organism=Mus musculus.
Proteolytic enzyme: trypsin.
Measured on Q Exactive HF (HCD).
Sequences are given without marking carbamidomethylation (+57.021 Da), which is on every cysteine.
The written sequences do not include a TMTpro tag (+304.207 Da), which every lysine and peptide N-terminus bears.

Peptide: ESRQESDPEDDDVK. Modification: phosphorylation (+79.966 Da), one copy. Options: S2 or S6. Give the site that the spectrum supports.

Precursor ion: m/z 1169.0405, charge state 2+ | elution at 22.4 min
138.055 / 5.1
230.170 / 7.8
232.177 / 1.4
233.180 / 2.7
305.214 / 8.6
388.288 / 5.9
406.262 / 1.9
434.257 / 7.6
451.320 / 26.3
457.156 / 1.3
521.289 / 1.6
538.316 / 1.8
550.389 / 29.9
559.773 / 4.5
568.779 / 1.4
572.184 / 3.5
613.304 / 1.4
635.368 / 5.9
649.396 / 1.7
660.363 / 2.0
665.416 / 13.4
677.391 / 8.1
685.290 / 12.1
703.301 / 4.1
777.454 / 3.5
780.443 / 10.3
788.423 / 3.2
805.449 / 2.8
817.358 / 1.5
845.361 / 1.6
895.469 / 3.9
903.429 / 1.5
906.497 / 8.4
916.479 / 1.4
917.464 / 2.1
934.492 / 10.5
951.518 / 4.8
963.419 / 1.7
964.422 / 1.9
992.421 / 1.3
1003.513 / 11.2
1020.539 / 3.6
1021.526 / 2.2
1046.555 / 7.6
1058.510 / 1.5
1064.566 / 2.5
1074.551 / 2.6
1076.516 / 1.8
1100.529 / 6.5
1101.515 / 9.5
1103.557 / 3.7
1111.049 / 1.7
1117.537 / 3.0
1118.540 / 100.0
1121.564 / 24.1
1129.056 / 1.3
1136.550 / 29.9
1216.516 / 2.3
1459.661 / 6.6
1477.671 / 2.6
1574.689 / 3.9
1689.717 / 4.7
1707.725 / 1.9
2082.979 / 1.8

A modification at S6 accounts for b3 at 677.391, b4 at 805.449 and b5 at 934.492, whereas one at S2 does not. The answer is S6, corresponding to ESRQES[+79.9663]DPEDDDVK.

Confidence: 99%
Assignments: 305.21 (cleaved tag); 406.26 (a1); 434.26 (b1); 451.32 (y1); 457.16 (int(DPED)); 521.29 (b2); 550.39 (y2); 559.77 (b7-H3PO4^2); 572.18 (int(PEDDD)); 649.40 (a3); 660.36 (b3-NH3); 665.42 (y3); 677.39 (b3); 777.45 (a4); 780.44 (y4); 788.42 (b4-NH3); 805.45 (b4); 845.36 (b12-H3PO4^2); 895.47 (y5); 903.43 (y13-H3PO4^2); 906.50 (a5); 916.48 (b5-H2O); 917.46 (b5-NH3); 934.49 (b5); 1003.51 (b6-H3PO4); 1103.56 (y7-H2O); 1118.54 (b7-H3PO4); 1121.56 (y7); 1216.52 (b7); 1459.66 (b10-H3PO4); 1574.69 (b11-H3PO4); 1689.72 (b12-H3PO4)